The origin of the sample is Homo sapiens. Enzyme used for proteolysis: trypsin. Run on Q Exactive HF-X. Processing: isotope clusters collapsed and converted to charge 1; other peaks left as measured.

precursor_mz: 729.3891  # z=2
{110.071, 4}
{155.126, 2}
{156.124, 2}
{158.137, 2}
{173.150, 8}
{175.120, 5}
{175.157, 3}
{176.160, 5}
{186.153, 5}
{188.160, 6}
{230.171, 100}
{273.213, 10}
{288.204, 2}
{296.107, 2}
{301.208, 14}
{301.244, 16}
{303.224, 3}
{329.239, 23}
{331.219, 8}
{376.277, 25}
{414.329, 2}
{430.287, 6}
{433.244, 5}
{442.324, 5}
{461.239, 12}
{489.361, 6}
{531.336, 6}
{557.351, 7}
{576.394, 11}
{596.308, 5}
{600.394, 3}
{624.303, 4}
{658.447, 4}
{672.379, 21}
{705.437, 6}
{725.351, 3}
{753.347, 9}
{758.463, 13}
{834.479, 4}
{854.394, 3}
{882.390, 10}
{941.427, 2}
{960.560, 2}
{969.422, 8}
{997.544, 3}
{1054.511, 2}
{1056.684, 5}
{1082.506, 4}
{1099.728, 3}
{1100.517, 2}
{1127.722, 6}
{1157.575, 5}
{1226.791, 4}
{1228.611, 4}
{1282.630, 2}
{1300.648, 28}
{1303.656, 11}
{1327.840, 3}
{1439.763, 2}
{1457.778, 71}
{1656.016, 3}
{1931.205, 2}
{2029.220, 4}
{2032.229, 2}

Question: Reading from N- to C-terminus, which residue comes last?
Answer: Lysine (K)

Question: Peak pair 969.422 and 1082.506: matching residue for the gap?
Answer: The spacing of 113.084 matches leucine or isoleucine (L/I), whose residue mass is 113.084.

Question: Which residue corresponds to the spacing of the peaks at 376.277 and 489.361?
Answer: The gap equals 113.084 and corresponds to leucine or isoleucine (L/I), which has a residue mass of 113.084.

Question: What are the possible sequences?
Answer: (+229.16)-AC(+57.02)YEESLK(+229.16) (99%)

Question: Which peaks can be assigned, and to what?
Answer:
  230.171 cleaved tag
  273.213 a1
  301.208 b1
  376.277 y1
  433.244 a2
  461.239 b2
  489.361 y2
  576.394 y3
  596.308 a3
  624.303 b3
  705.437 y4
  725.351 a4
  753.347 b4
  834.479 y5
  854.394 a5
  882.390 b5
  941.427 a6
  969.422 b6
  997.544 y6
  1054.511 a7
  1082.506 b7
  1157.575 y7
  1457.778 precursor

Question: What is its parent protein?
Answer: Nuclear receptor corepressor 2 (NCOR2, Q9Y618), residues 1502 to 1509.

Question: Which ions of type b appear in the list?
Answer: b1, b2, b3, b4, b5, b6 and b7.

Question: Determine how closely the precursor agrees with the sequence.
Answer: The computed m/z is 729.3892; the error is therefore -0.1 ppm.

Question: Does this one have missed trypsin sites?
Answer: Missed sites: 0.